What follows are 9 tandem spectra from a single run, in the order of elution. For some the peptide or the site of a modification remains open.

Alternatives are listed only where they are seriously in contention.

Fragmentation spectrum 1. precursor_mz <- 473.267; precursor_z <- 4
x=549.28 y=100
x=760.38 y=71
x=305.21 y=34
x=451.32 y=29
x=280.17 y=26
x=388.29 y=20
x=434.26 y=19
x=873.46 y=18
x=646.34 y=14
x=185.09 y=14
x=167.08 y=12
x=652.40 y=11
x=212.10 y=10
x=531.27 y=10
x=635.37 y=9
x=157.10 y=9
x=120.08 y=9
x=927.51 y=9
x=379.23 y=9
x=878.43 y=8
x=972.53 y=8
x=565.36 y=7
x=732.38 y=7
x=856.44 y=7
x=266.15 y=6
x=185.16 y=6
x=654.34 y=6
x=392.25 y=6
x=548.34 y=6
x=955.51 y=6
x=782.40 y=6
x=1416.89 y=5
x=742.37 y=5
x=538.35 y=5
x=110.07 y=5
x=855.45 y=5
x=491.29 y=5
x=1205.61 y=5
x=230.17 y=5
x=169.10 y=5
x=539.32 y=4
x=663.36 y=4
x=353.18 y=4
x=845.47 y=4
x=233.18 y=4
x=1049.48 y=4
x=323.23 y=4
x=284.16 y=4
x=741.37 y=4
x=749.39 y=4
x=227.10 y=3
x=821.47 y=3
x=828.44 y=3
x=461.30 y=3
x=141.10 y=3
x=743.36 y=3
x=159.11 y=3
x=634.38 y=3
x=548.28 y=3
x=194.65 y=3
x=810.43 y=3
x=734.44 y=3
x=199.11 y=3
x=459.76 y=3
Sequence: unassigned

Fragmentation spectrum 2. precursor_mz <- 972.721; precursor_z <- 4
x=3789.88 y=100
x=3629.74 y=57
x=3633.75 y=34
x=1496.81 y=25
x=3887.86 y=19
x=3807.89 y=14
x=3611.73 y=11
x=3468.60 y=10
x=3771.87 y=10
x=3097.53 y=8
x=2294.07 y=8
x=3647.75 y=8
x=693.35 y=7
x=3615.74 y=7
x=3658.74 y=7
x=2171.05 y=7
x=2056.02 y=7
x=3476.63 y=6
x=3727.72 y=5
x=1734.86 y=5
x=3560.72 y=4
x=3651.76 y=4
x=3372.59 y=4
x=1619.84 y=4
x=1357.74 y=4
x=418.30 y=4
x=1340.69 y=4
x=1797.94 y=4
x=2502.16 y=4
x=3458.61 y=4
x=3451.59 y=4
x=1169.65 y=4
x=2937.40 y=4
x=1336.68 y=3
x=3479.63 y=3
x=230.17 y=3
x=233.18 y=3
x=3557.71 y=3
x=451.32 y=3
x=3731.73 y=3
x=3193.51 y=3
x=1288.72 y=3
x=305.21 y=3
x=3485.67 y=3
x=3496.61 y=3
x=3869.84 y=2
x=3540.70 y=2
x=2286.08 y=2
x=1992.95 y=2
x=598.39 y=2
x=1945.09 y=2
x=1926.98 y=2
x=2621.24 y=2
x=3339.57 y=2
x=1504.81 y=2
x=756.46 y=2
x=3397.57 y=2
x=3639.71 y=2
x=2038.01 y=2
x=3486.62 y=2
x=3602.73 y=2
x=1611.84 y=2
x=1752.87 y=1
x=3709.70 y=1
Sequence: [+304.2071]-IC[+57.0215]DYK[+304.2071]S[+79.9663]FDDEESVDGNRPSSAASAFK[+304.2071]
Confidence: firm
Next best: nothing close
Theoretical neutral mass: 3886.8543 Da; Cleavages seen: 14 of 25; Organism: Rattus norvegicus
Annotation: 451.32 y(1) +K[+304.2071], 598.39 y(2) +F, 756.46 y(4) +SA, 1169.65 y(9), 1496.81 y(12) +GNR, 1611.84 y(13) +D, 1797.94 y(15) +SV, 1926.98 y(16) +E, 2056.02 y(17) +E, 2171.05 y(18) +D, 2286.08 y(19) +D, 418.30 b(1) +[+304.2071]-I, 693.35 b(3) +C[+57.0215]D, 1288.72 b(5) +YK[+304.2071], 2038.01 y(17)-H2O, 2502.16 y(21)-H3PO4, 3097.53 y(23)-H3PO4, 3372.59 y(25)-H3PO4, 1357.74 b(6)-H3PO4, 1504.81 b(7)-H3PO4, 1619.84 b(8)-H3PO4, 1734.86 b(9)-H3PO4, 1992.95 b(11)-H3PO4, 2294.07 b(14)-H3PO4, 2621.24 b(17)-H3PO4, 3339.57 b(25)-H3PO4, 3887.86 precursor, 305.21 intact tag

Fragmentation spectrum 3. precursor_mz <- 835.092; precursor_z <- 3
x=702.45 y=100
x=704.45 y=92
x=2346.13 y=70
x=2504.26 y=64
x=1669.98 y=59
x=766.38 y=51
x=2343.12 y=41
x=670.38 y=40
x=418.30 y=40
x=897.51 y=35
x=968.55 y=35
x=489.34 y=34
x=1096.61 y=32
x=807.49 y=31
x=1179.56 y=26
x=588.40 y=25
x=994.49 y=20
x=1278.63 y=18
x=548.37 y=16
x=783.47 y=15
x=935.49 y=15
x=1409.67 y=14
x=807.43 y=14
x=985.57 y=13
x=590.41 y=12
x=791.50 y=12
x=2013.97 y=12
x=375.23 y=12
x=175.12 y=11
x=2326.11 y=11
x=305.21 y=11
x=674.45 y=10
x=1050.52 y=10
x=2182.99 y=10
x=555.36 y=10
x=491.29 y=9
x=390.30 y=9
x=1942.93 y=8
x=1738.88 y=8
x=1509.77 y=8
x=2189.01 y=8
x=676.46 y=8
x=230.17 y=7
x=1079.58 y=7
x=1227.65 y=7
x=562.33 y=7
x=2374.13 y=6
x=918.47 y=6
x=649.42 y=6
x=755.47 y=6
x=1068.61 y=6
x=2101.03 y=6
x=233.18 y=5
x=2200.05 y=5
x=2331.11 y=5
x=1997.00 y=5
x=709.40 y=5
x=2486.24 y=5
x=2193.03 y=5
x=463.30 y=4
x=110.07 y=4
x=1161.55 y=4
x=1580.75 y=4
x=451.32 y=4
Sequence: [+304.2071]-LHDINAQM[+15.9949]VE[-18.0106]DQGFLDSLR
Confidence: tentative
Next best: nothing close
Annotation: 175.12 y(1) +R, 375.23 y(3) +SL, 807.43 y(7), 935.49 y(8) +Q, 1050.52 y(9) +D, 1161.55 y(10) +E[-18.0106], 418.30 b(1) +[+304.2071]-L, 555.36 b(2) +H, 670.38 b(3) +D, 783.47 b(4) +I, 897.51 b(5) +N, 968.55 b(6) +A, 1096.61 b(7) +Q, 918.47 y(8)-NH3, 1079.58 b(7)-NH3, 390.30 a(1), 755.47 a(4), 1068.61 a(7), 110.07 immonium H, 305.21 intact tag

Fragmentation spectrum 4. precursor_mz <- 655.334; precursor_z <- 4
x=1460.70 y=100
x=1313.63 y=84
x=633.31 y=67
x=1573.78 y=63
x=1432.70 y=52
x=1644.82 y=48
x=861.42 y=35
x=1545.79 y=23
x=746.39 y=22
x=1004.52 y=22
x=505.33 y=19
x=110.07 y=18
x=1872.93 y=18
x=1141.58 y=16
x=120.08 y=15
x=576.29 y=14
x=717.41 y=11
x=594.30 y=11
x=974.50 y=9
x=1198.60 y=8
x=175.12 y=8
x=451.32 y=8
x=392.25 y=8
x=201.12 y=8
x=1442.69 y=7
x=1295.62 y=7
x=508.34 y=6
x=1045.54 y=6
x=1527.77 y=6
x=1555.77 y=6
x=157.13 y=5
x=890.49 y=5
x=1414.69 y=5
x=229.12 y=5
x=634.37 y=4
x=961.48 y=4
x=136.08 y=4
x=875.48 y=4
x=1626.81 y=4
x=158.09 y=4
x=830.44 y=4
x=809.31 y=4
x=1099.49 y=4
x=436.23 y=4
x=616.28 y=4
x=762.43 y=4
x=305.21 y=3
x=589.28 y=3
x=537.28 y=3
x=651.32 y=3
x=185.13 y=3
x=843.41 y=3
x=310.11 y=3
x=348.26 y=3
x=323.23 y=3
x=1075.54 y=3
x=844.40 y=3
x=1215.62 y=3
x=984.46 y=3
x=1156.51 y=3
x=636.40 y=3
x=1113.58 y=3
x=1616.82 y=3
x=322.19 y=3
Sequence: unidentified

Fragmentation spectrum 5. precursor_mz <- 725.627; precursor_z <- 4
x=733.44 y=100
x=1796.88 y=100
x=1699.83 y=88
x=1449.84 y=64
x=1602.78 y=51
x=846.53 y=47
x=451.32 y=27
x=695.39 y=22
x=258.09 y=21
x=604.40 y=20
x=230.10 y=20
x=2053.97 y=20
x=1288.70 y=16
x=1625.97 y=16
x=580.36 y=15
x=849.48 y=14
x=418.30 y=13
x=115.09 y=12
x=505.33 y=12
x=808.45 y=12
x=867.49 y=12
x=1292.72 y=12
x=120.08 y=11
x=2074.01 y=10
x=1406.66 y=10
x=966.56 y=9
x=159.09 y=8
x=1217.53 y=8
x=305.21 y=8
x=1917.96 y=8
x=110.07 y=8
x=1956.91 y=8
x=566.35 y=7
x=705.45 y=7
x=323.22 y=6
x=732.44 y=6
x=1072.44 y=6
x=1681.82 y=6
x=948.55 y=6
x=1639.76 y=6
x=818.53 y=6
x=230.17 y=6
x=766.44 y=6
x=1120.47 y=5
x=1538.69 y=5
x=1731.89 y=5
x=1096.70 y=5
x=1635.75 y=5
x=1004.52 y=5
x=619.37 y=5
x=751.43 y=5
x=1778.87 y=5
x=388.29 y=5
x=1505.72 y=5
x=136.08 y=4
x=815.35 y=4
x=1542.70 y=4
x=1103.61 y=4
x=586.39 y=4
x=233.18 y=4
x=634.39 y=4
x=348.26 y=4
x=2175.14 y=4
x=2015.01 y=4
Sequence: [+304.2071]-LSVEIPC[+57.0215]PPPVSEADSSIDEK[+304.2071] and a sodium ion in place of a proton (+21.982 Da), position not fixed by the fragments
Confidence: good
Next best: nothing close
Organism: Rattus norvegicus
Annotation: 451.32 y(1) +K[+304.2071], 580.36 y(2) +E, 695.39 y(3) +D, 1406.66 y(10), 1505.72 y(11) +V, 1602.78 y(12) +P, 1699.83 y(13) +P, 1796.88 y(14) +P, 1956.91 y(15) +C[+57.0215], 2053.97 y(16) +P, 418.30 b(1) +[+304.2071]-L, 505.33 b(2) +S, 604.40 b(3) +V, 733.44 b(4) +E, 846.53 b(5) +I, 1103.61 b(7) +PC[+57.0215], 1731.89 b(13), 1917.96 b(15) +AD, 1681.82 y(13)-H2O, 1778.87 y(14)-H2O, 586.39 b(3)-H2O, 2074.01 b(17)-H2O, 705.45 a(4), 818.53 a(5), 230.10 int(PC[+57.0215]-CO), 258.09 int(PC[+57.0215]), 305.21 intact tag

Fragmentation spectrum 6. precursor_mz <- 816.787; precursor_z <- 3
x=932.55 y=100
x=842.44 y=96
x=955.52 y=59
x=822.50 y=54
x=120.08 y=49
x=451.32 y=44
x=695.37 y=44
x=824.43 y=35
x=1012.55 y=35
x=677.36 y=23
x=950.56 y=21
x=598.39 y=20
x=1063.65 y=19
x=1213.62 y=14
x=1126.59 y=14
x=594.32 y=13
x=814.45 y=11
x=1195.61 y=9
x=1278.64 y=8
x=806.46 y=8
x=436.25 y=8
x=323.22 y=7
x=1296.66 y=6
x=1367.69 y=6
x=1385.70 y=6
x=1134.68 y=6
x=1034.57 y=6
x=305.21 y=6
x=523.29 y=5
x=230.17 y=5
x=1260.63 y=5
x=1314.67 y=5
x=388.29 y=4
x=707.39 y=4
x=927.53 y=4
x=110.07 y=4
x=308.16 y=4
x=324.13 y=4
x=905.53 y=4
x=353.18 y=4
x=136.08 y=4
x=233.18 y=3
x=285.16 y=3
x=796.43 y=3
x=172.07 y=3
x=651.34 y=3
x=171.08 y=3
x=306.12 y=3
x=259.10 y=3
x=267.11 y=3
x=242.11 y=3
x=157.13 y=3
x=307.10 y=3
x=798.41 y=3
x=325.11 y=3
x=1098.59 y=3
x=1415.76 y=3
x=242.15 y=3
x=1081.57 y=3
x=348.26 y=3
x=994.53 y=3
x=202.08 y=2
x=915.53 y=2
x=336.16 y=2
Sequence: [+304.2071]-MSATFIGNSTAIQE[-18.0106]LFK[+304.2071]
Confidence: good
Next best: nothing close
Theoretical neutral mass: 2447.3380 Da; Cleavages seen: 15 of 16
Annotation: 451.32 y(1) +K[+304.2071], 598.39 y(2) +F, 822.50 y(4) +E[-18.0106]L, 950.56 y(5) +Q, 1063.65 y(6) +I, 1134.68 y(7) +A, 436.25 b(1) +[+304.2071]-M, 523.29 b(2) +S, 594.32 b(3) +A, 695.37 b(4) +T, 842.44 b(5) +F, 955.52 b(6) +I, 1012.55 b(7) +G, 1126.59 b(8) +N, 1213.62 b(9) +S, 1314.67 b(10) +T, 1385.70 b(11) +A, 932.55 y(5)-H2O, 677.36 b(4)-H2O, 824.43 b(5)-H2O, 994.53 b(7)-H2O, 1195.61 b(9)-H2O, 1296.66 b(10)-H2O, 1367.69 b(11)-H2O, 814.45 a(5), 927.53 a(6), 1098.59 a(8), 172.07 int(GN), 202.08 int(NS), 242.15 int(IQ), 259.10 int(GNS), 285.16 int(IGN), 353.18 int(IQE[-18.0106]), 120.08 immonium F, 305.21 intact tag

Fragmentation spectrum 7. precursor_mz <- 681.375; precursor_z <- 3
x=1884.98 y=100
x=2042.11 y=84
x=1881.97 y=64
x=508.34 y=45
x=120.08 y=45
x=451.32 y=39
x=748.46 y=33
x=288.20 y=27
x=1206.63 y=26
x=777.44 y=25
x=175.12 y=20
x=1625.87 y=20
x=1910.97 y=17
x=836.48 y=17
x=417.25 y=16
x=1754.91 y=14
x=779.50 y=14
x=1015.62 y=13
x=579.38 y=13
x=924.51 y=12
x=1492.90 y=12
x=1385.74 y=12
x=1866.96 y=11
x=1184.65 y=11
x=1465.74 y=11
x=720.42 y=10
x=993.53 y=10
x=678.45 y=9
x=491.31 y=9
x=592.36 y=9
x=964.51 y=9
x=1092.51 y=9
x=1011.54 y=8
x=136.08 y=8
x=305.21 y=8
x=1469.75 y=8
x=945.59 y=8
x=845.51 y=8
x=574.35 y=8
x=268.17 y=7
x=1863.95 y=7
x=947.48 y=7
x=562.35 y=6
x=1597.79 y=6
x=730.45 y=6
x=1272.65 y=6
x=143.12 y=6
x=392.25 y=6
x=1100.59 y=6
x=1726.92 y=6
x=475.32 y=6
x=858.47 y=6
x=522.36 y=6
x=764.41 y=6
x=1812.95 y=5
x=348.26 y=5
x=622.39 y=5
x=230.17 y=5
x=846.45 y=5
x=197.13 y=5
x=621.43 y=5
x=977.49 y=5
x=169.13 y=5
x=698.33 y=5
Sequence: [+304.2071]-AVFVDLEPTVIDEIR with a sodium ion in place of a proton (+21.982 Da) (unlocalised)
Confidence: good
Next best: nothing close
Organism: Rattus norvegicus
Annotation: 175.12 y(1) +R, 288.20 y(2) +I, 417.25 y(3) +E, 1184.65 y(10), 475.32 b(2) +[+304.2071]-AV, 622.39 b(3) +F, 858.47 b(5) +VD[+21.9819], 1100.59 b(7) +LE, 1625.87 b(12), 1754.91 b(13) +E, 924.51 y(8)-H2O, 348.26 a(1), 1726.92 a(13), 2042.11 precursor, 120.08 immonium F, 305.21 intact tag

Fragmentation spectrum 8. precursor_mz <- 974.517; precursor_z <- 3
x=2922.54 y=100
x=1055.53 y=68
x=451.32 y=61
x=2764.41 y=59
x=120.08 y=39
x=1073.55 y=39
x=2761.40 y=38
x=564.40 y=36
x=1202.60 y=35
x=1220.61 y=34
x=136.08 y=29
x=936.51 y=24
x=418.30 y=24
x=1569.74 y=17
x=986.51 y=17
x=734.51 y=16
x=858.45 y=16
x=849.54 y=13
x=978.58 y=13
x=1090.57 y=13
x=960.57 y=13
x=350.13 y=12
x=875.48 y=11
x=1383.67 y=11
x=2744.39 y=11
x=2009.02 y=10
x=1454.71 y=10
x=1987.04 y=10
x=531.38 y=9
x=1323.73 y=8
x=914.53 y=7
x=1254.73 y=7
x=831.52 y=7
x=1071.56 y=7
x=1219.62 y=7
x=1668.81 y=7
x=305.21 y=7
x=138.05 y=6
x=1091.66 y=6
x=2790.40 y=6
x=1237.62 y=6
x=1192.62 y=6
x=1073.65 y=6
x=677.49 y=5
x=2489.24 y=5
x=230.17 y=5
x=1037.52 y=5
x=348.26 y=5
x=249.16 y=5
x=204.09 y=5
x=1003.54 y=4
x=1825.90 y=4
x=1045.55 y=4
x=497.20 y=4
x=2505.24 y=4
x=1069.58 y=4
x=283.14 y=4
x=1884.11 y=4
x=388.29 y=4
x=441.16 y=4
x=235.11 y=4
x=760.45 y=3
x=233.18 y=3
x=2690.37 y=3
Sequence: none found

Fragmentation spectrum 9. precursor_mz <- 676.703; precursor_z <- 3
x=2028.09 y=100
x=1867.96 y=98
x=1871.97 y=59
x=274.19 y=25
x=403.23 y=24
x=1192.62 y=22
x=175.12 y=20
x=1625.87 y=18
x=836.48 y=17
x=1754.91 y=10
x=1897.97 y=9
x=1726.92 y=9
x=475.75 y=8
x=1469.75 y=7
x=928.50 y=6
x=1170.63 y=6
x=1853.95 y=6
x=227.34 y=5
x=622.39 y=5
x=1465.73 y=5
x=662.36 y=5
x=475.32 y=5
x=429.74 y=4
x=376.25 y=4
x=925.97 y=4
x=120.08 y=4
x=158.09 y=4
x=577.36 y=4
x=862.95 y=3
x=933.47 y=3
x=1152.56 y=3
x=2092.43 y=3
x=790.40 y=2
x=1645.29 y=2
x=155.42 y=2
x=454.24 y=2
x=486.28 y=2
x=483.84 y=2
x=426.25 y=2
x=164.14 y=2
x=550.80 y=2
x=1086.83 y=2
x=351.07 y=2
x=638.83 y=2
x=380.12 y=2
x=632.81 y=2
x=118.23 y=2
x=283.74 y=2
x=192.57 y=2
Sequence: [+304.2071]-AVFVDLEPTVIDEVR plus a sodium ion in place of a proton (+21.982 Da), site not determined
Confidence: good
Next best: nothing close
Annotation: 175.12 y(1) +R, 274.19 y(2) +V, 403.23 y(3) +E, 928.50 y(8), 1170.63 y(10) +LE, 376.25 b(1) +[+304.2071]-A, 475.32 b(2) +V, 622.39 b(3) +F, 1625.87 b(12), 1754.91 b(13) +E, 158.09 y(1)-NH3, 1726.92 a(13), 2028.09 precursor, 120.08 immonium F

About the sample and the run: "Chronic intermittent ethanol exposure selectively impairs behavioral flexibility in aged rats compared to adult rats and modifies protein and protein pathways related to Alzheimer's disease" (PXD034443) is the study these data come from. Material from Rattus norvegicus was analysed. Conditions of this sample: material: hippocampus; time: aged (70 weeks old at start); tmt mix: ethanol gavage and water gavage rats; fraction: 21. The digestion used trypsin. Mass spectrometer used: Q Exactive HF.